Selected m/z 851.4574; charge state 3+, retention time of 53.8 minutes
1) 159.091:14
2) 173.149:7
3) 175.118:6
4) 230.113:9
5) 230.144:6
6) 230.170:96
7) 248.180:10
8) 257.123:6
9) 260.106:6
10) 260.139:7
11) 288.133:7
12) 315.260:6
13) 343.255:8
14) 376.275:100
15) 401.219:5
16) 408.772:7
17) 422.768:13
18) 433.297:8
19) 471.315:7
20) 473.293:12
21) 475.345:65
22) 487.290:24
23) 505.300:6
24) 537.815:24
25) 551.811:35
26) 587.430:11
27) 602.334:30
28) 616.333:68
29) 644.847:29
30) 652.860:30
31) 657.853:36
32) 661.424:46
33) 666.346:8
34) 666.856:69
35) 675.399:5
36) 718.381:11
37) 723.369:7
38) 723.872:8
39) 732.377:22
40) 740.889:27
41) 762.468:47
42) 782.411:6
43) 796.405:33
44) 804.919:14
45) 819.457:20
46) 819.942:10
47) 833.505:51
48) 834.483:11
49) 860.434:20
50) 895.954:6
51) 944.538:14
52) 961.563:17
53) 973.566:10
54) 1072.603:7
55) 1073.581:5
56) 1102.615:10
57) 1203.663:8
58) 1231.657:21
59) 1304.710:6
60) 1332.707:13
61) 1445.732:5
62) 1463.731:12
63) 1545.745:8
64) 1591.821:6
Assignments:
ion	m/z
y1	376.275
y2	475.345
y3	661.424
y4	762.468
y5	833.505
y6	961.563
b1	587.430
b3++	422.768
b4	973.566
b4++	487.290
b5	1102.615
b5++	551.811
b6	1231.657
b6++	616.333
b7	1332.707
b7++	666.856
b8++	732.377
b9++	796.405
b10++	860.434
b11++	895.954
y6-NH3	944.538
y7-NH3	1072.603
b7-H2O++	657.853
b8-H2O	1445.732
b8-H2O++	723.369
a6	1203.663
a7	1304.710
int. QQ	257.123
int. MQ	260.106
int. TW-CO	260.139
int. TW	288.133
imm. W	159.091
cleaved tag	230.170
b8-H2O++ 13C	723.872
Possible peptides: {"(tmt)-K(tmt)QEEEETMQQATWVK(tmt)": "firm"}
Mods: a TMT 6/10/11-plex tag on the N-terminus, a TMT 6/10/11-plex tag on K1 and a TMT 6/10/11-plex tag on K15
Formula: C103[13C]12H185N24[15N]3O35S
Monoisotopic mass: 2551.3561 Da
Mass error: -2.2 ppm
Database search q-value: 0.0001
Neutral mass: 2551.350 Da
Stretches of unproven order: Q2-E3

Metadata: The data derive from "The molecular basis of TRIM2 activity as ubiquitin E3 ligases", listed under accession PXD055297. The study's record names Homo sapiens and Mus musculus. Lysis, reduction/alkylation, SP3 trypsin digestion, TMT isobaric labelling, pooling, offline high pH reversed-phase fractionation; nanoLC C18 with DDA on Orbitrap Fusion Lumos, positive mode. Enzyme: trypsin. Fragmentation method: HCD.